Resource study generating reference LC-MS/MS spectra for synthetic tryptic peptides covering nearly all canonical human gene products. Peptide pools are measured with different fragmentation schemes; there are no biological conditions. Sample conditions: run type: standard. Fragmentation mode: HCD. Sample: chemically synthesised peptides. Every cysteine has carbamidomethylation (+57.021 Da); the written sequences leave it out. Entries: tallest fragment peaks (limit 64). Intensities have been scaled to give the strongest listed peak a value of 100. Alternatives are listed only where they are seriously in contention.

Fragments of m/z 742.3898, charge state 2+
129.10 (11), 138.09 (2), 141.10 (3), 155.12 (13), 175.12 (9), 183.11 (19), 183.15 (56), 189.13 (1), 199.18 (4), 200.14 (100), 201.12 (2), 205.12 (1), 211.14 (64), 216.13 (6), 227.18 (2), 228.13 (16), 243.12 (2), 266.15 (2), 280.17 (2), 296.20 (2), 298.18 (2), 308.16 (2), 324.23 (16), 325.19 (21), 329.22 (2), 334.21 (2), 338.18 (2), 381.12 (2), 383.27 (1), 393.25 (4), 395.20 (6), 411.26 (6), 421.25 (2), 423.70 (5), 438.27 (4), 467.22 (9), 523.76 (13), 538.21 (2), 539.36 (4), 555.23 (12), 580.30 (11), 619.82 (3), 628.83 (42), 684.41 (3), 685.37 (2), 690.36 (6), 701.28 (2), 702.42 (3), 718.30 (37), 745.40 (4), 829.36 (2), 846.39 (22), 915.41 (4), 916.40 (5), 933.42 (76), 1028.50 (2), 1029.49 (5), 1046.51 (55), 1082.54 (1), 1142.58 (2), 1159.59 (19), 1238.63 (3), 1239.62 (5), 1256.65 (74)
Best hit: NLPLLSKYCGYR (99%)
Modified residues: only the fixed ones
Elemental formula: C67H106N18O18S
Calculated mass: 1482.7653 Da
Precursor error: -0.2 ppm
Cleavages seen: 11 of 11
Neutral mass: 1482.765 Da
Order not shown by the fragments: none
What each peak is: y1 = 175.12 | internal-LS-H2O = 183.11 | internal-LP-CO = 183.15 | internal-LL-CO = 199.18 | a2 = 200.14 | internal-LS = 201.12 | internal-LP = 211.14 | internal-SK = 216.13 | internal-LL = 227.18 | b2 = 228.13 | b3-NH3 = 308.16 | internal-LPL = 324.23 | b3 = 325.19 | internal-LSK = 329.22 | y2 = 338.18 | internal-YCG = 381.12 | y3 = 395.20 | internal-PLLS = 411.26 | b4-NH3 = 421.25 | y6 2+ = 423.70 | b4 = 438.27 | y7 2+ = 467.22 | y8 2+ = 523.76 | y4-NH3 = 538.21 | internal-PLLSK = 539.36 | y4 = 555.23 | y9 2+ = 580.30 | y10-H2O 2+ = 619.82 | y10 2+ = 628.83 | y11 2+ = 685.37 | y5-NH3 = 701.28 | internal-PLLSKY = 702.42 | y5 = 718.30 | y6-NH3 = 829.36 | y6 = 846.39 | y7-H2O = 915.41 | y7-NH3 = 916.40 | y7 = 933.42 | y8-H2O = 1028.50 | y8-NH3 = 1029.49 | y8 = 1046.51 | y9 = 1159.59 | y10-H2O = 1238.63 | y10-NH3 = 1239.62 | y10 = 1256.65